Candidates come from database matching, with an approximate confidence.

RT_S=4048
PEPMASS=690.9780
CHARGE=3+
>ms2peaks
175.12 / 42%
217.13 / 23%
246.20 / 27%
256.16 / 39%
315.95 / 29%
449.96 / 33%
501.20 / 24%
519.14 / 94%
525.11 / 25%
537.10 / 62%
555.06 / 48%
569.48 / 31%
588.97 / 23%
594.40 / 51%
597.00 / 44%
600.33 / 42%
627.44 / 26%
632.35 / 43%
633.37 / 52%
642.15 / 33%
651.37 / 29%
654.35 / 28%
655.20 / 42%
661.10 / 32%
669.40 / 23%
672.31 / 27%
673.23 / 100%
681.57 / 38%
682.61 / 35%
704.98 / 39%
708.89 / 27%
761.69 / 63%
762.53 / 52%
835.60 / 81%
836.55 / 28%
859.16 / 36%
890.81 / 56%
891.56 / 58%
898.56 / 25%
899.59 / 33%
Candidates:
1. SSVQM[Oxidation]NTN[Deamidated]FFHESGLEAR, probability 85%
2. none of these, probability 15%
Formula: C87H131N25O32S; Theoretical neutral mass: 2069.9113 Da; Precursor error: +0.4 ppm; Matched intensity: 34%; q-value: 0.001; Measured neutral mass: 2069.912 Da; Stretches of unproven order: M5-N6, H11-E12, S13-E16, A17-R18
What each peak is: 246.20 (y2), 632.35 (y6), 898.56 (y8), 449.96 (y8++), 597.00 (y10++), 654.35 (y11++), 704.98 (y12++), 835.60 (y14++), 899.59 (y15++), 600.33 (y15+++), 633.37 (y16+++), 175.12 (y1 or b2), 761.69 (y13++ or y7)

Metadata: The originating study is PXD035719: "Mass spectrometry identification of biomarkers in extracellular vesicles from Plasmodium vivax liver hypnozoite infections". Experimental condition: material: plasma extracellular vesicles. Protein cleavage by trypsin. MS2 spectra: HCD, acquired on Orbitrap Fusion Lumos. Fragment m/z values are accurate only to about 0.5.